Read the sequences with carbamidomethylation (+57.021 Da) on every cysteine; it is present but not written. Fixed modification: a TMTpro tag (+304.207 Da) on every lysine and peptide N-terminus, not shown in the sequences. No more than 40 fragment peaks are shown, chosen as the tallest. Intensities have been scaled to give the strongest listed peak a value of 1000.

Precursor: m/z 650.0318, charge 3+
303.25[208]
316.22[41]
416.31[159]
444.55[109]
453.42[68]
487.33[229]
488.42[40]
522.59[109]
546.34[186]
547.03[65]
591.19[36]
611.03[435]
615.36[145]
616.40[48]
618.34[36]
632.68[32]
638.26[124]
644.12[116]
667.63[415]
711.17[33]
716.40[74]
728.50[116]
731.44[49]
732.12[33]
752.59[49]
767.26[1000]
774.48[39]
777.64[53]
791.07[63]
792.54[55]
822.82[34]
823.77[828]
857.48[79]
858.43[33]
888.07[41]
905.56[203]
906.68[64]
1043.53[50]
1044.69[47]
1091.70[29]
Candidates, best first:
1. ALESSLWELQALQR - 99%
PTMs: only the fixed ones | Error: -0.7 ppm | Explained intensity: 84% | Cleavages seen: 9 of 13 | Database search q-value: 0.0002 | Protein match: Nucleolar complex protein 4 homolog (NOC4L, Q9BVI4) | Residues: 430-443 | Organism: Homo sapiens | Observed mass: 1947.074 Da | Residues whose order the peaks leave open: A1-E3, Q13-R14
Labelled peaks:
303.25	y2
416.31	y3
487.33	y4
488.42	y4 isotope
522.59	y8++
546.34	b7++
611.03	b8++
615.36	y5
616.40	y5 isotope
618.34	b3
644.12	prec-H2O+++
667.63	b9++
728.50	y6
731.44	b10++
767.26	b11++
774.48	b5-H2O
792.54	b5
823.77	b12++
857.48	y7
858.43	y7 isotope
905.56	b6
906.68	b6 isotope
1043.53	y8
1091.70	b7

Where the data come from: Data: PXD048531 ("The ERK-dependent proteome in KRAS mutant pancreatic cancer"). Derived from Homo sapiens. The sample: material: cultured cells; health: pancreatic ductal adenocarcinoma (KRAS mutant); extract: total peptides (global proteome); multiplexed conditions: SCH772984 1 uM vs vehicle (DMSO), 1 h and 24 h; fraction: 8. Digestion enzyme: trypsin. The instrument was Orbitrap Fusion Lumos, and the fragmentation method was CID. The fragment scans are low resolution (about ±0.5 m/z).